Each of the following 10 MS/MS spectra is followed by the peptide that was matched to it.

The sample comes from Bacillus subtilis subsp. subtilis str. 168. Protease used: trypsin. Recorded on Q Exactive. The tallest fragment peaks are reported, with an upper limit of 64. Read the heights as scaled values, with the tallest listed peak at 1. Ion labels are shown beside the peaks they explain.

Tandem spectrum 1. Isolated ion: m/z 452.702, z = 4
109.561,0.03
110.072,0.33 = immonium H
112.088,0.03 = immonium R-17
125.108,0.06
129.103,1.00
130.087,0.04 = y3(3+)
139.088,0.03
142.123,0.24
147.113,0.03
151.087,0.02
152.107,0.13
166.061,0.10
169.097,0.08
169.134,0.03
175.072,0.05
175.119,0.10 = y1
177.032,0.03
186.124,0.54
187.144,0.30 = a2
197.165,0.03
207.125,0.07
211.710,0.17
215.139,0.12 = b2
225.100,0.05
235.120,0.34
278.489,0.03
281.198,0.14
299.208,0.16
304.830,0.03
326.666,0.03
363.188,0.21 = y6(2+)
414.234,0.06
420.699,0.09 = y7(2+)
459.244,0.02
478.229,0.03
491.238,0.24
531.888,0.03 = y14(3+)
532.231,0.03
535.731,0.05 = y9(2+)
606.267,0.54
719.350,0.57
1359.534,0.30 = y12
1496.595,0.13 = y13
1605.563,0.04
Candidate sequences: {"LTPHSSDDDDSSYRGR": "confident"}
Theoretical neutral mass: 1806.7769 Da | Precursor neutral mass: 1806.779 Da

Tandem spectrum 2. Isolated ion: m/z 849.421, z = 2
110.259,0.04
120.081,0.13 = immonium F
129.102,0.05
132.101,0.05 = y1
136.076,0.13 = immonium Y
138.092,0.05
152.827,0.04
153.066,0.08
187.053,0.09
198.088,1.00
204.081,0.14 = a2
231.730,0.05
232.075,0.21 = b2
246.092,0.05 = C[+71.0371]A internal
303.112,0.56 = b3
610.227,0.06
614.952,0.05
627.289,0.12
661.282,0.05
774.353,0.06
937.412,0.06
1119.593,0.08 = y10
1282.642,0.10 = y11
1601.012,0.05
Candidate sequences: {"GC[+71.0371]ALYFFDGGHILTL": "fairly confident"}
Precursor neutral mass: 1696.827 Da

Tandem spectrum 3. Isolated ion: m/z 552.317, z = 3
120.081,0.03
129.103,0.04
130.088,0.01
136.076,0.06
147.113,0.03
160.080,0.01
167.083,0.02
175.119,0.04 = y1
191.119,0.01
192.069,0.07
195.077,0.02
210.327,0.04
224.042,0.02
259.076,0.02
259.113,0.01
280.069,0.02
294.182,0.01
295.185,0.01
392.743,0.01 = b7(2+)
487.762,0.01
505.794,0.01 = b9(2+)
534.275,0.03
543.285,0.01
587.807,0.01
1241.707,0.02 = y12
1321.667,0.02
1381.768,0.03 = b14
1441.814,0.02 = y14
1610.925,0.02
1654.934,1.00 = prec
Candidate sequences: {"GRSLTLRPEGTAAAVR": "fairly confident"}
Theoretical neutral mass: 1653.9275 Da | Precursor neutral mass: 1653.929 Da

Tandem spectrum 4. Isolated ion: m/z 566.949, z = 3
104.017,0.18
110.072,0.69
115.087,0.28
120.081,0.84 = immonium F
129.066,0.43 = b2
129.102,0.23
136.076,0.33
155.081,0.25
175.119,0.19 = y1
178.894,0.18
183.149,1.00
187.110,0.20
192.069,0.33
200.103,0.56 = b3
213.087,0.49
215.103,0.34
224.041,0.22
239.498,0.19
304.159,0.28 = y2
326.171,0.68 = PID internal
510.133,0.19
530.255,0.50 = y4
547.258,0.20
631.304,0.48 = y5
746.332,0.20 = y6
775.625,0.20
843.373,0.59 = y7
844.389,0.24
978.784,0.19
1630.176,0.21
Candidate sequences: {"AGAAFLPIDPDTPEER": "confident"}
Theoretical neutral mass: 1697.8261 Da | Precursor neutral mass: 1697.825 Da

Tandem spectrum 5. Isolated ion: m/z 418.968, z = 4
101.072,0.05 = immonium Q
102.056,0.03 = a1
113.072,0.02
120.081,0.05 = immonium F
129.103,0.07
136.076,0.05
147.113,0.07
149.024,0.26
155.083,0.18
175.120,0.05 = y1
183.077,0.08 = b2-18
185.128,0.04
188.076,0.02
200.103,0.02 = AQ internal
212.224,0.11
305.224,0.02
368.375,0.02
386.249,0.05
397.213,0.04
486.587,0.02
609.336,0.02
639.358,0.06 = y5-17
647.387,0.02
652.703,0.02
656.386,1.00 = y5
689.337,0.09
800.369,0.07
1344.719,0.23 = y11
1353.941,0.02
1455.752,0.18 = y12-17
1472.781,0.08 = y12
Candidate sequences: {"EAQGVNRFDPVRER": "fairly confident"}
Theoretical neutral mass: 1671.8441 Da | Precursor neutral mass: 1671.843 Da

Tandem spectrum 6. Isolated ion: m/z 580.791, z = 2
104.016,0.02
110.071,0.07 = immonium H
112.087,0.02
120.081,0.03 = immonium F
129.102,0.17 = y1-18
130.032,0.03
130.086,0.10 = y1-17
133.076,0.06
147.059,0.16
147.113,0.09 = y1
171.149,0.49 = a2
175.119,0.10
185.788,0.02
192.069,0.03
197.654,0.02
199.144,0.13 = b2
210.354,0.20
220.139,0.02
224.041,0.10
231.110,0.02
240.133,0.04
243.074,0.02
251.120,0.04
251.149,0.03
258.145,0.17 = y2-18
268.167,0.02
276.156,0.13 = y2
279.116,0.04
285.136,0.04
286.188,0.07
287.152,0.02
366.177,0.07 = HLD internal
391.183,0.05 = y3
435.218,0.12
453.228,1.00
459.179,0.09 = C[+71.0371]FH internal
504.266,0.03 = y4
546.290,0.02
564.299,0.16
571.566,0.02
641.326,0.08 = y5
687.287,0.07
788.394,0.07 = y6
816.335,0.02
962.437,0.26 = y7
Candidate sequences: {"VVC[+71.0371]FHLDEK": "fairly confident"}
Precursor neutral mass: 1159.567 Da

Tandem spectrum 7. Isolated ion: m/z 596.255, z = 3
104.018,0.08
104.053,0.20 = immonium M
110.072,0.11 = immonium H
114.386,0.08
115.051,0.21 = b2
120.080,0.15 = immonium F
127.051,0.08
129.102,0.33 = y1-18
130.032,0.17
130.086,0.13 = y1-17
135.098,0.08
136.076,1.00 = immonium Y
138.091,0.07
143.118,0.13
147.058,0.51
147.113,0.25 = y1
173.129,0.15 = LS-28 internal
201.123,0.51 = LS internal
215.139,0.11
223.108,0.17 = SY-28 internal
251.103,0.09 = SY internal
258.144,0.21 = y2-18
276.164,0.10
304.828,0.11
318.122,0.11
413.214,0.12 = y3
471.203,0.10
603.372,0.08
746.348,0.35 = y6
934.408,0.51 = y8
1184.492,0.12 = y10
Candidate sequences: {"GGGC[+71.0371]SGLSYGMGFEHEK": "fairly confident"}
Precursor neutral mass: 1785.743 Da

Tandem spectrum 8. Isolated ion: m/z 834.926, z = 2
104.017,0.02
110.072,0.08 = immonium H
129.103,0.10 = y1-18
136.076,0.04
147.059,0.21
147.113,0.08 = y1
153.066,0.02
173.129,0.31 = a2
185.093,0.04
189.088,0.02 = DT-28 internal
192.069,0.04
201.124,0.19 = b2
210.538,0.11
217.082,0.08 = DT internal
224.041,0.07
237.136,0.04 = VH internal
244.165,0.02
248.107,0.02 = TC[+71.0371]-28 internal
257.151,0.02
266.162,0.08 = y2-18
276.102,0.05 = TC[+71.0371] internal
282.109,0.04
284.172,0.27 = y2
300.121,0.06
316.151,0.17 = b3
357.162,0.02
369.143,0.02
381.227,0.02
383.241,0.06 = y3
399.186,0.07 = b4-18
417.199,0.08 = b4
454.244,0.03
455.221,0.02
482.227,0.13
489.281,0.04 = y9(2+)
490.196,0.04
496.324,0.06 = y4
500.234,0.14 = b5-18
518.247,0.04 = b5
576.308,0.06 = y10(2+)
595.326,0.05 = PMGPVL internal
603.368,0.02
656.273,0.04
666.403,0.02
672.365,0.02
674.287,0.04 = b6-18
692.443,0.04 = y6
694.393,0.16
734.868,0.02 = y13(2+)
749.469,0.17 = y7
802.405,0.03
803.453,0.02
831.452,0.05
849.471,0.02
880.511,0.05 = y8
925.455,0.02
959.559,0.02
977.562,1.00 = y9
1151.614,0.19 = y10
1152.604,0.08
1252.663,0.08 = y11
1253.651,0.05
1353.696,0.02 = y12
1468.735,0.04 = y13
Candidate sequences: {"SLDTTC[+71.0371]PMGPVLVHK": "fairly confident"}
Precursor neutral mass: 1667.837 Da

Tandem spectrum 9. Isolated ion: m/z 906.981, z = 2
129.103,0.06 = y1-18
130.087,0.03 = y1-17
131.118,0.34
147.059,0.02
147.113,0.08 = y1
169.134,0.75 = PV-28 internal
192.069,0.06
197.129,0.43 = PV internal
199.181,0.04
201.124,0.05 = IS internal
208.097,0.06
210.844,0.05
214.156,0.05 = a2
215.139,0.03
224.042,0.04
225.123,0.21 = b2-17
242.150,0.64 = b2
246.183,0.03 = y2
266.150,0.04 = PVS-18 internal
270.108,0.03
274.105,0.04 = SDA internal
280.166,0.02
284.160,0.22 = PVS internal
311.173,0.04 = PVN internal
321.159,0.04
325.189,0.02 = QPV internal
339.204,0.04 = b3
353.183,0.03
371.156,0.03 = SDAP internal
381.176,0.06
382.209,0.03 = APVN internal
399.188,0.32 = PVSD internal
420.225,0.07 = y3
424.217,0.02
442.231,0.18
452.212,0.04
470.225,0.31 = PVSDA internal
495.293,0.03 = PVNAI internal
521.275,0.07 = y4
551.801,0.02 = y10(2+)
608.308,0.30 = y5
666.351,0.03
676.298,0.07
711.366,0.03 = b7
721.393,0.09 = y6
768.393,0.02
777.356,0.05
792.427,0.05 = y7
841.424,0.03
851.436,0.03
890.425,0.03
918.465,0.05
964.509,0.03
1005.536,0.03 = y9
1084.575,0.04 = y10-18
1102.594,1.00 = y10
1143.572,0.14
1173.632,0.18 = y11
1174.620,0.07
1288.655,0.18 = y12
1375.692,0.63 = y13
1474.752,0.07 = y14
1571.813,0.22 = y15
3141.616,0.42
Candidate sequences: {"IQPVSDAPVNAISTC[+71.0371]VK": "fairly confident"}
Precursor neutral mass: 1811.947 Da

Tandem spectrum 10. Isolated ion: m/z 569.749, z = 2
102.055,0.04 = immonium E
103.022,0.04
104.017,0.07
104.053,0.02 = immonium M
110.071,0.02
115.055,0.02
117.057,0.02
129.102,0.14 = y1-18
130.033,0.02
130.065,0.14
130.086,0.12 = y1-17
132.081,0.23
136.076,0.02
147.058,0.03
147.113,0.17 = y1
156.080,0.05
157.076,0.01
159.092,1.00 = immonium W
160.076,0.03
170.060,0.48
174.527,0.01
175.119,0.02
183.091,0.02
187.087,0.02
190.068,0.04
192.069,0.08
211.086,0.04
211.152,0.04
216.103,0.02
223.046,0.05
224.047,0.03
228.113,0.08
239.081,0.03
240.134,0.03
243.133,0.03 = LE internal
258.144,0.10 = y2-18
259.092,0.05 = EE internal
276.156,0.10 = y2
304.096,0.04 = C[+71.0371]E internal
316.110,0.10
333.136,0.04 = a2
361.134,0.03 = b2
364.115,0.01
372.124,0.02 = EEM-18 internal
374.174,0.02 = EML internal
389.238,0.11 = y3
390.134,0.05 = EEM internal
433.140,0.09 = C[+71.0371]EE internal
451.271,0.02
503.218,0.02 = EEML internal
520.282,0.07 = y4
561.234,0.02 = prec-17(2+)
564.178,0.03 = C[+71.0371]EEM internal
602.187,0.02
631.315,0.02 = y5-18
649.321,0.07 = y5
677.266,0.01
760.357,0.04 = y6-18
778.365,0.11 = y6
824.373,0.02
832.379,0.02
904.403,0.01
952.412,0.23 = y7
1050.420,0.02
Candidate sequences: {"WC[+71.0371]EEMLEK": "fairly confident"}
Precursor neutral mass: 1137.483 Da